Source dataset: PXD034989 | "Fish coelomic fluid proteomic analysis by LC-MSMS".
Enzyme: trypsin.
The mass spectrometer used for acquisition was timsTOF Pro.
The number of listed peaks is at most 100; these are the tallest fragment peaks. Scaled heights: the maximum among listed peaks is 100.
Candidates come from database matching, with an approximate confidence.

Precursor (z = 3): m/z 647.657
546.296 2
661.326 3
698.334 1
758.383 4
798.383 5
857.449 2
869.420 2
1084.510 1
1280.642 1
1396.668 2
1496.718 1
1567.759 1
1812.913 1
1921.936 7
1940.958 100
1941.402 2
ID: ERVEPFVSQAHDTAAQR
Confidence: almost certain
Formula: C82H129N27O28
Explained intensity: 91%
Bonds covered: 8 of 16
Source protein: Apolipoprotein E (apoe, A0A8K9XM43)
Identified fragments: 546.296 [y5], 661.326 [y6], 698.334 [b12(2+)], 758.383 [b6], 798.383 [y7], 857.449 [b7], 869.420 [y8], 1084.510 [y10], 1280.642 [b11], 1496.718 [b13], 1567.759 [b14], 1940.958 [precursor]